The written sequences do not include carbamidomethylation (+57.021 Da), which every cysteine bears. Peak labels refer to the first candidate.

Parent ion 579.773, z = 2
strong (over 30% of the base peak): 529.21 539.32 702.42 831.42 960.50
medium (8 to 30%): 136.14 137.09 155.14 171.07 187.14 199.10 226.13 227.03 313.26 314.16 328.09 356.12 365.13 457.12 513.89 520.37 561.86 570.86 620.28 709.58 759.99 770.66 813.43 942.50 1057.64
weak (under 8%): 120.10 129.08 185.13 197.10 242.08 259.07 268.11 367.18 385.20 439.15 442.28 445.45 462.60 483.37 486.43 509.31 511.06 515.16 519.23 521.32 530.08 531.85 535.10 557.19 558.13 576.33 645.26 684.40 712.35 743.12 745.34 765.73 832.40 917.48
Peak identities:
m/z 136.14: Imm-Y
m/z 137.09: y1-H2O
m/z 155.14: y1
m/z 171.07: a2
m/z 199.10: b2
m/z 226.13: y2
m/z 313.26: y3
m/z 328.09: b3
m/z 439.15: b4-H2O
m/z 442.28: y4
m/z 457.12: b4
m/z 520.37: y9-H2O 2+
m/z 529.21: y9 2+
m/z 539.32: y5
m/z 570.86: parent-H2O 2+
m/z 620.28: b5
m/z 684.40: y6-H2O
m/z 702.42: y6
m/z 813.43: y7-H2O
m/z 831.42: y7
m/z 832.40: y7 isotope
m/z 942.50: y8-H2O
m/z 960.50: y8
m/z 1057.64: y9
Proposed peptide: TPEEYPESAK[Label:13C(6)15N(2)]
Confidence in the match: near certain
Modified residues: a heavy SILAC label on K10
Theoretical neutral mass: 1157.5332 Da
Share of listed intensity explained: 66%
From protein: N(G),N(G)-dimethylarginine dimethylaminohydrolase 1 (DDAH1, O94760)
Protein positions: 238-247
Taxon: Homo sapiens
Precursor neutral mass: 1157.531 Da

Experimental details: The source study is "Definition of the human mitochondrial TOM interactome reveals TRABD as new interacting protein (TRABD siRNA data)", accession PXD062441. Sample organism: Homo sapiens. SILAC-labelled HEK293 Flp-In T-REx cells, siRNA knockdown for 72 h, equal lysate amounts mixed, urea lysis, reduction/alkylation, tryptic in-solution digestion; Vanquish Neo UHPLC coupled to Orbitrap Ascend Tribrid. The peptides result from digestion with trypsin. The instrument was Orbitrap Ascend, and the fragmentation method was HCD. Expect fragment mass errors of up to 0.5 m/z.